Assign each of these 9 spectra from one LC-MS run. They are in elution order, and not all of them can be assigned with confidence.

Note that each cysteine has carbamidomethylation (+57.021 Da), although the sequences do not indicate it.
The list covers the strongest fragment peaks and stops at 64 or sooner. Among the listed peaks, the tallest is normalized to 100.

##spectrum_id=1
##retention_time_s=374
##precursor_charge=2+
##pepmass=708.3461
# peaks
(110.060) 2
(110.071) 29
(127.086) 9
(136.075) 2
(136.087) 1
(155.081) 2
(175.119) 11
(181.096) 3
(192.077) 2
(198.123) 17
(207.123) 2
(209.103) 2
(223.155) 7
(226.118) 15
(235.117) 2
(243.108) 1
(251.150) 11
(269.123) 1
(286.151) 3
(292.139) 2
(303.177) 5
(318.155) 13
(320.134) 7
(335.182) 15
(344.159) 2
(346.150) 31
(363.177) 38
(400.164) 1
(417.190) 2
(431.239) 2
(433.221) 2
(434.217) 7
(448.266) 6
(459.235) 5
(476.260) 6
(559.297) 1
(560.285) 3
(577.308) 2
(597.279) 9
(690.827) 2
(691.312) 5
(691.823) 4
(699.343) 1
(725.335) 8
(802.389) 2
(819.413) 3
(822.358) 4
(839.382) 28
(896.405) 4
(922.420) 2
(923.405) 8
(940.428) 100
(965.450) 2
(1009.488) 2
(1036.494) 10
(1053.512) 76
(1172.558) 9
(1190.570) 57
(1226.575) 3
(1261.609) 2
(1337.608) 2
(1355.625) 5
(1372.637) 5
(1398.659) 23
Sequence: no confident match

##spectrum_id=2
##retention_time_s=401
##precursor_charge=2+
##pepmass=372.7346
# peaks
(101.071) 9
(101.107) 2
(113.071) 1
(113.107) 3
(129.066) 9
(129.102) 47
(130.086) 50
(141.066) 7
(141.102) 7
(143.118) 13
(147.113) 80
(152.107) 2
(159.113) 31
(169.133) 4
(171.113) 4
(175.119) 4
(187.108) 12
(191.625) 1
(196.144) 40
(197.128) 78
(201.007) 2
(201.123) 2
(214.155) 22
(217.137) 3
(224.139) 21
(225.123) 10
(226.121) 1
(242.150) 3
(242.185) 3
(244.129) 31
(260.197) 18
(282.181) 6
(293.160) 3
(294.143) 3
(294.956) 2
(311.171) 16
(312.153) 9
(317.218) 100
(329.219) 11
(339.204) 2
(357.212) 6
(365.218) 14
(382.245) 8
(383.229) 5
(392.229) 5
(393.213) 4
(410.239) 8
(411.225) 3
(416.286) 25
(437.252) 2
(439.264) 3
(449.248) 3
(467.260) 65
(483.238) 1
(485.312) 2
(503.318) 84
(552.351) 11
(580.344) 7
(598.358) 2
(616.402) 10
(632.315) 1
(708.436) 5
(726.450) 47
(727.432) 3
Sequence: QISVGLK (confidence 60%); QIVSGLK (confidence 10%); something unlisted (confidence 30%)
The peaks leave doubt about the order of one residue pair.
Interpreted peaks, assuming the first:
* 101.071 = a(1)
* 101.107 = K immonium
* 129.102 = y(1)-H2O
* 130.086 = y(1)-NH3
* 143.118 = GL-CO internal
* 147.113 = y(1)
* 159.113 = SV-CO internal
* 171.113 = GL internal
* 187.108 = SV internal
* 201.123 = IS internal
* 214.155 = a(2)
* 224.139 = b(2)-H2O
* 225.123 = b(2)-NH3
* 242.150 = b(2)
* 242.185 = y(2)-H2O
* 244.129 = SVG internal
* 260.197 = y(2)
* 311.171 = b(3)-H2O
* 312.153 = b(3)-NH3
* 317.218 = y(3)
* 357.212 = ISVG internal
* 410.239 = b(4)-H2O
* 411.225 = b(4)-NH3
* 416.286 = y(4)
* 467.260 = b(5)-H2O
* 485.312 = y(5)-H2O
* 503.318 = y(5)
* 580.344 = b(6)-H2O
* 598.358 = b(6)
* 616.402 = y(6)

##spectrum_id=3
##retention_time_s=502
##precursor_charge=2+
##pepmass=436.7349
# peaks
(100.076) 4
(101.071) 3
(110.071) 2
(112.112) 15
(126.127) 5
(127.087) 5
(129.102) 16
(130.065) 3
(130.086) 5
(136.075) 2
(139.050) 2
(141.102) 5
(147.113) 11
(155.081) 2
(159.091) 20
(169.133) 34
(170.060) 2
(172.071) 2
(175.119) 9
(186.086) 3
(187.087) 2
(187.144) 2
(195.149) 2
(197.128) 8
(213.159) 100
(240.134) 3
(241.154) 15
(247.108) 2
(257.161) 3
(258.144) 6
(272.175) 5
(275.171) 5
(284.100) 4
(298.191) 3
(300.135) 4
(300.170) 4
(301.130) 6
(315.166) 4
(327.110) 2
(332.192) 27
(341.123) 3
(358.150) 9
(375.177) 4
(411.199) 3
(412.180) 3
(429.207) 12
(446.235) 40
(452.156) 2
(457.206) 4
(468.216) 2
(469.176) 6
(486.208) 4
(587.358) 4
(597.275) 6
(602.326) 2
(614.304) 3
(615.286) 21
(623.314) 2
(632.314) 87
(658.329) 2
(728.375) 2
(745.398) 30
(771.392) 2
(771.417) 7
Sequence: unidentified

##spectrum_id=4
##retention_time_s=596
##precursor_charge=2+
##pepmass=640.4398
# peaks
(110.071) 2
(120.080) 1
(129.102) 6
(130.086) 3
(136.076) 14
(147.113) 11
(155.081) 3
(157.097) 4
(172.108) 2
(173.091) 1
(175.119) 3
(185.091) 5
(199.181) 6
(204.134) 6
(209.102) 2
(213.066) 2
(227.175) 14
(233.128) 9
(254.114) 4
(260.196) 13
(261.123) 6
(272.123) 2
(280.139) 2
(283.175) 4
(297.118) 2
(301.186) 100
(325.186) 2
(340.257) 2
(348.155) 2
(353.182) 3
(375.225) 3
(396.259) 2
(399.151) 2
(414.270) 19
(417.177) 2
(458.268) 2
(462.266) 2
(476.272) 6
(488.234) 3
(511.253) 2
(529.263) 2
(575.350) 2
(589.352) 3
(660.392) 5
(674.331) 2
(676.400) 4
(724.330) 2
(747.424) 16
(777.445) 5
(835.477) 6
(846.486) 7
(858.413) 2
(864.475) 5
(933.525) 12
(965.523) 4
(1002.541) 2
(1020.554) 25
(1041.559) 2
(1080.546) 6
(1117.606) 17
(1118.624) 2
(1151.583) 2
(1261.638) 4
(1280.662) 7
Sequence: no reliable match

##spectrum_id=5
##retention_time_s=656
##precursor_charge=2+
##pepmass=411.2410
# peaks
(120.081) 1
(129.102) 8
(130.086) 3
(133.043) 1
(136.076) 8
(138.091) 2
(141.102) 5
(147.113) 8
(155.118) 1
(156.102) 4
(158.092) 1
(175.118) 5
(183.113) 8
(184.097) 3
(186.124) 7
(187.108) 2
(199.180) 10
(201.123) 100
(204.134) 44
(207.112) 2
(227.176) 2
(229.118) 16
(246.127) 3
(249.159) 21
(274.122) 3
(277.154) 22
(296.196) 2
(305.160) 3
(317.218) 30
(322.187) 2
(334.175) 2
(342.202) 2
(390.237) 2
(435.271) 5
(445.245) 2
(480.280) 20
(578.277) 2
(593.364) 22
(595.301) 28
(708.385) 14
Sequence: DLLYIGK (confidence 90%)
Interpreted peaks:
* 129.102 = y(1)-H2O
* 130.086 = y(1)-NH3
* 136.076 = Y immonium
* 147.113 = y(1)
* 186.124 = y(2)-H2O
* 187.108 = y(2)-NH3
* 199.180 = LL-CO internal
* 201.123 = a(2)
* 204.134 = y(2)
* 227.176 = LL internal
* 229.118 = b(2)
* 249.159 = LY-CO internal
* 277.154 = LY internal
* 317.218 = y(3)
* 334.175 = YIG internal
* 342.202 = b(3)
* 390.237 = LLY internal
* 480.280 = y(4)
* 593.364 = y(5)

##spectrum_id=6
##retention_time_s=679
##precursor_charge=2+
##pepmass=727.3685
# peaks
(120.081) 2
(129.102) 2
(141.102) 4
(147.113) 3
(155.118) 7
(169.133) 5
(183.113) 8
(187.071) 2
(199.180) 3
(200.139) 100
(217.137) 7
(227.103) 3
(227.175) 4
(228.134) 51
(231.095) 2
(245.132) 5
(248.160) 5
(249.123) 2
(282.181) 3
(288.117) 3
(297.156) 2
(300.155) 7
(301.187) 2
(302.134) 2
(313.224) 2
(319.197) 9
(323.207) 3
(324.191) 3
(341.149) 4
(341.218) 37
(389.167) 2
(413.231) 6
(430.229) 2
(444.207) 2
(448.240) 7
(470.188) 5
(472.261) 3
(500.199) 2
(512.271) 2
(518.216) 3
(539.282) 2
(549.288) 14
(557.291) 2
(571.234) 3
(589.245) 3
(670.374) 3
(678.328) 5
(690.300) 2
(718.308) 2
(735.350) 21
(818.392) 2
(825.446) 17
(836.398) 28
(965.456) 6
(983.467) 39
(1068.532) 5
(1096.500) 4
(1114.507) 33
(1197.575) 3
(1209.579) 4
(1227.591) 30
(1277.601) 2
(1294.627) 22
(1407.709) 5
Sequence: unassigned

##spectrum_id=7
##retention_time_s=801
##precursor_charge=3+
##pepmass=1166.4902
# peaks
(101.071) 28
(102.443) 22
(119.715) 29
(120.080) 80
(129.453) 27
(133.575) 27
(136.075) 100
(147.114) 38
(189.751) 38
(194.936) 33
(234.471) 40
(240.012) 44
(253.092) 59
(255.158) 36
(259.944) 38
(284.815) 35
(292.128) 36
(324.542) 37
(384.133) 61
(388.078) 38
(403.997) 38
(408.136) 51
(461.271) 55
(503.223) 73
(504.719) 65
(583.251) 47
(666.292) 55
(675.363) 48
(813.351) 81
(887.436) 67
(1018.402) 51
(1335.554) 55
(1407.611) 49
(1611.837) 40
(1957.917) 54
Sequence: no peptide assigned

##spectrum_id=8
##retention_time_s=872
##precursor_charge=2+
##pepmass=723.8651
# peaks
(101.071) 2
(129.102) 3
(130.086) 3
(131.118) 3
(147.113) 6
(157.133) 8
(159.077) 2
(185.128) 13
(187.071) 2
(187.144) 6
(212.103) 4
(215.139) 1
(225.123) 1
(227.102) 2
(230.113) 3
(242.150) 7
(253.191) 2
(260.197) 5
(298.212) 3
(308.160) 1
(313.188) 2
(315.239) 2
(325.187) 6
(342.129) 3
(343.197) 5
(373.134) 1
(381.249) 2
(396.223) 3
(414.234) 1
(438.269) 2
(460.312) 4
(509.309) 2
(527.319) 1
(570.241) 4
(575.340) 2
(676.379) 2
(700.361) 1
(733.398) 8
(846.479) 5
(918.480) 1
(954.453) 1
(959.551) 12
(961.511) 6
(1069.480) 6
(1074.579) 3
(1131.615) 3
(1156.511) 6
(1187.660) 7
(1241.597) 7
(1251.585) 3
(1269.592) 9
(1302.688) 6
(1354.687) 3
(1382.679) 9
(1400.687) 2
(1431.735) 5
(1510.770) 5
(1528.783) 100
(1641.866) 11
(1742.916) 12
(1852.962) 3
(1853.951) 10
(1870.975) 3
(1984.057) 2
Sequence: unassigned

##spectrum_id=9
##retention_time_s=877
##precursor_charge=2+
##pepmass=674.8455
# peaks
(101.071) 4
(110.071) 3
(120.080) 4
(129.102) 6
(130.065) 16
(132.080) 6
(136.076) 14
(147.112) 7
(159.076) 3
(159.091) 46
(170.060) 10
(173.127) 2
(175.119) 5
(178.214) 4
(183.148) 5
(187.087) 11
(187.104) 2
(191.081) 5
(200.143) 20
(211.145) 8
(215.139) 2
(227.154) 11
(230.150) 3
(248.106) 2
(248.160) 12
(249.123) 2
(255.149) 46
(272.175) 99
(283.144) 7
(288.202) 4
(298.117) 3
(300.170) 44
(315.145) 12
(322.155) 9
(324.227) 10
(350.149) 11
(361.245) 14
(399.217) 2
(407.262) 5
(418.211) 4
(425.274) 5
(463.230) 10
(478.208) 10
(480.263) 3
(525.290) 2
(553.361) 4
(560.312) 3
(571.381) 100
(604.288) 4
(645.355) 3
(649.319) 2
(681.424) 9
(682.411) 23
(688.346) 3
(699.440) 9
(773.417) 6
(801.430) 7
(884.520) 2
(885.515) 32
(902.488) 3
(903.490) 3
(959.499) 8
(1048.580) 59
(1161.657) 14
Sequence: no peptide assigned

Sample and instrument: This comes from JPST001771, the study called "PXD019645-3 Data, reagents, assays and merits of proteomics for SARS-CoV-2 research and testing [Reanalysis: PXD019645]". The proteins had been digested by trypsin. Spectrometer: Orbitrap Fusion Lumos.